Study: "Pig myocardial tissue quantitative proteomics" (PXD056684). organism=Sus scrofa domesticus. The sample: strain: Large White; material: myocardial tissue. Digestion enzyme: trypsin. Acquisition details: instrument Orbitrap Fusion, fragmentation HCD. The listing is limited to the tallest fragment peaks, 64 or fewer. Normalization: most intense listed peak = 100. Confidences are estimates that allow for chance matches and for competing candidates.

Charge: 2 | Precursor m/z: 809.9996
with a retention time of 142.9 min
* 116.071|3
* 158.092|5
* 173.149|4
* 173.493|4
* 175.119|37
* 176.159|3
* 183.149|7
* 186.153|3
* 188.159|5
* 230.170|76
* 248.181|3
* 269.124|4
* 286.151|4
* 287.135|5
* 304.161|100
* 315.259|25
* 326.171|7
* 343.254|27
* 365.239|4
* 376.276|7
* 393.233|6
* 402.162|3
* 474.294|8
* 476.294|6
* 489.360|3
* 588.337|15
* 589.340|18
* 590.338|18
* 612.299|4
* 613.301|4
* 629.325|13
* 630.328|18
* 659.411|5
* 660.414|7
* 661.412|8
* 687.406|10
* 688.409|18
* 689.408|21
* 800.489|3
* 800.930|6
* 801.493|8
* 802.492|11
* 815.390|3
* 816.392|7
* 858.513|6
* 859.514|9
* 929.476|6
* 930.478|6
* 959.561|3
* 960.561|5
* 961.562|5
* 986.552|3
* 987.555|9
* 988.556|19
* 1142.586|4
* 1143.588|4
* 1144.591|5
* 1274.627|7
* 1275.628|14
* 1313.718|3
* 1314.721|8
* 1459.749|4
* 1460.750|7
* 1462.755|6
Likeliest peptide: [TMT6plex]-YPVNSINILK[TMT6plex] [55%]
Precursor neutral mass: 1617.985 Da
Fragment ions:
intact tag	230.170
a1+	365.239
y1+	376.276
b1+	393.233
y2+	489.360
prec-NH3++	801.493